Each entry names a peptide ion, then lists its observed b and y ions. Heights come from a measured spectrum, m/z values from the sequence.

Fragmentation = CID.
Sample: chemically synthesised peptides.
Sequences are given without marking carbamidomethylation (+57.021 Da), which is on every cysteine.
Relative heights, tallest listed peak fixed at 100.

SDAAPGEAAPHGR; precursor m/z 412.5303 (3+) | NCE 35
175.119[2] "y1"
185.103[1] "y3^2+"
203.066[9] "b2"
232.140[1] "y2"
233.630[1] "y4^2+"
269.148[1] "y5^2+"
274.103[9] "b3"
304.667[1] "y6^2+"
345.140[16] "b4"
369.188[1] "y7^2+"
369.199[1] "y3"
397.699[2] "y8^2+"
442.193[1] "b5"
446.225[100] "y9^2+"
466.252[2] "y4"
481.744[21] "y10^2+"
499.215[1] "b6"
502.725[1] "b11^2+"
517.262[35] "y11^2+"
537.289[1] "y5"
574.776[2] "y12^2+"
608.326[1] "y6"
628.257[1] "b7"
699.294[1] "b8"
737.369[1] "y7"
770.332[1] "b9"
794.390[1] "y8"
891.443[1] "y9"

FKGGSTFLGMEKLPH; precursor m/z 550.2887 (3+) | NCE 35
156.077[2] "y1"
167.100[1] "b3^2+"
239.126[1] "b5^2+"
247.658[1] "y4^2+"
253.130[9] "y2"
276.171[12] "b2"
312.179[1] "y5^2+"
333.192[1] "b3"
363.184[1] "b7^2+"
366.214[4] "y3"
377.699[3] "y6^2+"
390.214[1] "b4"
406.210[7] "y7^2+"
419.727[1] "b8^2+"
462.752[8] "y8^2+"
477.246[2] "b5"
494.309[5] "y4"
536.286[8] "y9^2+"
578.279[3] "b11^2+"
578.293[3] "b6"
586.810[2] "y10^2+"
623.351[7] "y5"
630.326[4] "y11^2+"
642.326[3] "b12^2+"
658.837[8] "y12^2+"
687.348[100] "y13^2+"
698.868[13] "b13^2+"
725.362[9] "b7"
747.395[26] "b14^2+"
751.395[5] "y14^2+"
754.392[4] "y6"
811.413[17] "y7"
838.446[4] "b8"
895.467[3] "b9"
924.497[4] "y8"
1026.508[1] "b10"
1071.566[1] "y9"
1155.550[1] "b11"
1172.613[1] "y10"
1259.645[1] "y11"
1283.645[1] "b12"

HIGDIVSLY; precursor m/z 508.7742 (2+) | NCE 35
182.081[35] "y1"
251.150[1] "b2"
295.165[16] "y2"
308.172[1] "b3"
318.179[1] "b6^2+"
361.695[2] "b7^2+"
382.197[20] "y3"
418.237[25] "b8^2+"
423.199[1] "b4"
481.266[4] "y4"
536.283[5] "b5"
594.350[1] "y5"
635.351[32] "b6"
709.377[1] "y6"
722.383[23] "b7"
766.398[1] "y7"
835.467[100] "b8"

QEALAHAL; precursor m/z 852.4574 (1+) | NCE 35
258.108[1] "b2"
329.146[1] "b3"
340.198[30] "y3"
411.235[11] "y4"
442.230[4] "b4"
513.267[2] "b5"
524.319[7] "y5"
595.356[15] "y6"
650.326[40] "b6"
721.363[100] "b7"
724.399[2] "y7"

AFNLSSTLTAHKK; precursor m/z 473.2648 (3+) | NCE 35
147.113[1] "y1"
219.113[9] "b2"
275.208[1] "y2"
292.679[1] "y5^2+"
333.156[3] "b3"
399.745[2] "y7^2+"
412.267[1] "y3"
443.261[4] "y8^2+"
446.240[3] "b4"
483.304[1] "y4"
486.777[14] "y9^2+"
533.272[1] "b5"
543.319[14] "y10^2+"
572.293[1] "b11^2+"
584.352[1] "y5"
600.341[100] "y11^2+"
620.304[1] "b6"
636.341[1] "b12^2+"
673.875[6] "y12^2+"
697.436[3] "y6"
721.352[1] "b7"
798.483[2] "y7"
972.547[1] "y9"

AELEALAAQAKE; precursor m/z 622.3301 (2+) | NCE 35
201.087[11] "b2"
276.155[23] "y2"
314.171[21] "b3"
347.193[25] "y3"
401.227[1] "y8^2+"
443.214[28] "b4"
465.748[1] "y9^2+"
475.251[41] "y4"
514.251[36] "b5"
522.290[36] "y10^2+"
546.288[65] "y5"
548.803[100] "b11^2+"
617.325[2] "y6"
627.335[62] "b6"
698.372[88] "b7"
730.409[35] "y7"
769.409[60] "b8"
801.446[47] "y8"
897.468[33] "b9"
930.489[27] "y9"
968.505[78] "b10"
1043.573[22] "y10"
1096.600[68] "b11"
1172.616[1] "y11"

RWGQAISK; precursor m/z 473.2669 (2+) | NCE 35
147.113[7] "y1"
234.145[35] "y2"
264.638[1] "b4^2+"
300.156[3] "b5^2+"
343.188[4] "b2"
347.229[7] "y3"
356.698[5] "b6^2+"
395.216[1] "y7^2+"
400.209[11] "b3"
400.214[11] "b7^2+"
418.266[6] "y4"
528.268[10] "b4"
546.325[3] "y5"
599.305[39] "b5"
603.346[3] "y6"
712.389[100] "b6"
789.425[7] "y7"
799.421[42] "b7"

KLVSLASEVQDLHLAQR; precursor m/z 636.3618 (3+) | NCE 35
242.186[3] "b2"
244.153[1] "y4^2+"
271.189[1] "b5^2+"
303.178[3] "y2"
312.682[8] "y5^2+"
341.255[4] "b3"
350.224[1] "b7^2+"
369.224[7] "y6^2+"
374.215[14] "y3"
414.745[1] "b8^2+"
426.738[3] "y7^2+"
428.287[2] "b4"
464.279[1] "b9^2+"
487.299[24] "y4"
490.767[4] "y8^2+"
528.308[1] "b10^2+"
540.301[13] "y9^2+"
541.371[10] "b5"
585.822[2] "b11^2+"
604.823[3] "y10^2+"
612.408[7] "b6"
624.358[24] "y5"
642.364[1] "b12^2+"
648.339[8] "y11^2+"
683.857[35] "y12^2+"
699.440[2] "b7"
710.893[12] "b13^2+"
737.442[9] "y6"
740.399[15] "y13^2+"
767.435[9] "b14^2+"
783.915[60] "y14^2+"
802.954[4] "b15^2+"
828.483[8] "b8"
833.450[100] "y15^2+"
852.469[13] "y7"
866.983[5] "b16^2+"
889.992[79] "y16^2+"
927.551[5] "b9"
980.527[11] "y8"
1055.609[1] "b10"
1079.596[5] "y9"
1170.636[7] "b11"
1208.638[1] "y10"
1283.721[3] "b12"
1295.670[2] "y11"
1366.707[1] "y12"
1479.791[1] "y13"
1566.823[1] "y14"
1604.901[1] "b15"

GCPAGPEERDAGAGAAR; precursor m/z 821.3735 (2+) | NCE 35
246.156[1] "y2"
315.112[1] "b3"
317.193[1] "y3"
374.215[3] "y4"
386.149[2] "b4"
422.723[6] "y9^2+"
443.171[3] "b5"
445.252[3] "y5"
477.709[1] "b9^2+"
487.244[11] "y10^2+"
502.273[6] "y6"
535.222[1] "b10^2+"
540.224[1] "b6"
551.765[1] "y11^2+"
573.310[100] "y7"
599.251[1] "b12^2+"
600.292[5] "y12^2+"
628.803[6] "y13^2+"
634.770[1] "b13^2+"
663.281[1] "b14^2+"
664.321[1] "y14^2+"
669.266[5] "b7"
688.337[16] "y8"
698.799[1] "b15^2+"
712.847[37] "y15^2+"
734.318[2] "b16^2+"
792.863[2] "y16^2+"
798.309[5] "b8"
844.438[5] "y9"
954.410[6] "b9"
973.481[12] "y10"
1069.437[94] "b10"
1102.524[1] "y11"
1140.474[5] "b11"
1197.495[4] "b12"
1199.576[1] "y12"
1256.598[1] "y13"
1268.532[3] "b13"
1325.554[2] "b14"
1327.635[1] "y14"
1396.591[2] "b15"
1424.688[1] "y15"
1467.628[11] "b16"

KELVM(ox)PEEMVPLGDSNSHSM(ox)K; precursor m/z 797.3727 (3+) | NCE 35
258.145[1] "b2"
294.148[1] "y2"
303.139[1] "y5^2+"
309.170[1] "b5^2+"
360.161[3] "y6^2+"
371.229[3] "b3"
381.180[4] "y3"
403.677[3] "y7^2+"
422.218[2] "b7^2+"
461.190[1] "y8^2+"
470.297[8] "b4"
489.701[9] "y9^2+"
518.239[3] "y4"
546.243[3] "y10^2+"
552.259[9] "b9^2+"
594.769[100] "y11^2+"
601.793[8] "b10^2+"
605.271[4] "y5"
617.333[14] "b5"
644.304[9] "y12^2+"
650.320[9] "b11^2+"
706.862[4] "b12^2+"
709.824[5] "y13^2+"
714.385[8] "b6"
719.314[3] "y6"
735.373[5] "b13^2+"
806.346[10] "y7"
836.402[4] "b15^2+"
838.866[5] "y15^2+"
843.428[4] "b7"
887.393[25] "y16^2+"
893.424[5] "b16^2+"
921.373[9] "y8"
936.940[7] "b17^2+"
960.910[37] "y17^2+"
972.471[16] "b8"
978.395[30] "y9"
1005.469[4] "b18^2+"
1010.445[39] "y18^2+"
1048.985[12] "b19^2+"
1066.987[9] "y19^2+"
1091.479[8] "y10"
1103.511[30] "b9"
1131.508[20] "y20^2+"
1188.531[77] "y11"
1202.580[63] "b10"
1287.600[2] "y12"
1299.632[1] "b11"
1412.716[2] "b12"
1418.640[1] "y13"
1547.683[1] "y14"
1584.765[2] "b14"
1785.840[1] "b16"

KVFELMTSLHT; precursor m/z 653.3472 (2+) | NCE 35
228.171[5] "b2"
257.124[10] "y2"
309.186[1] "b5^2+"
345.168[1] "y6^2+"
370.208[3] "y3"
375.239[3] "b3"
401.710[1] "y7^2+"
425.231[1] "b7^2+"
457.241[8] "y4"
466.231[1] "y8^2+"
504.282[8] "b4"
525.289[2] "b9^2+"
539.766[3] "y9^2+"
558.288[19] "y5"
589.300[11] "y10^2+"
593.818[100] "b10^2+"
617.366[23] "b5"
689.329[25] "y6"
748.406[17] "b6"
802.413[24] "y7"
849.454[11] "b7"
931.455[15] "y8"
936.486[7] "b8"
1049.570[40] "b9"
1078.524[49] "y9"
1177.592[26] "y10"
1186.629[1] "b10"

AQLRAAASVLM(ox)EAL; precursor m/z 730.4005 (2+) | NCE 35
313.187[1] "b3"
332.182[1] "y3"
385.219[1] "b8^2+"
469.288[2] "b4"
479.217[4] "y4"
491.296[1] "b10^2+"
540.325[2] "b5"
564.813[6] "b11^2+"
574.311[1] "y11^2+"
592.301[9] "y5"
611.362[6] "b6"
629.335[52] "b12^2+"
630.853[2] "y12^2+"
664.853[100] "b13^2+"
682.399[11] "b7"
691.370[2] "y6"
769.432[4] "b8"
778.401[4] "y7"
849.439[3] "y8"
868.500[16] "b9"
920.476[1] "y9"
981.584[14] "b10"
991.513[1] "y10"
1128.619[6] "b11"
1147.614[1] "y11"
1257.662[1] "b12"
1260.698[1] "y12"
1328.699[1] "b13"

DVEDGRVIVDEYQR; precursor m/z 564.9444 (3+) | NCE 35
175.119[3] "y1"
215.103[7] "b2"
298.145[1] "y4^2+"
303.178[1] "y2"
336.651[1] "b6^2+"
344.145[3] "b3"
355.659[5] "y5^2+"
386.185[2] "b7^2+"
405.193[6] "y6^2+"
442.727[10] "b8^2+"
459.172[2] "b4"
461.735[2] "y7^2+"
466.241[7] "y3"
492.261[30] "b9^2+"
511.269[2] "y8^2+"
516.194[2] "b5"
549.775[5] "b10^2+"
589.320[1] "y9^2+"
595.283[4] "y4"
614.296[8] "b11^2+"
617.831[7] "y10^2+"
672.295[2] "b6"
675.344[12] "y11^2+"
695.828[2] "b12^2+"
710.310[13] "y5"
739.865[100] "y12^2+"
759.857[3] "b13^2+"
771.363[7] "b7"
789.400[1] "y13^2+"
809.379[13] "y6"
884.447[8] "b8"
922.463[1] "y7"
983.516[2] "b9"
1021.531[1] "y8"
1098.543[1] "b10"
1227.585[1] "b11"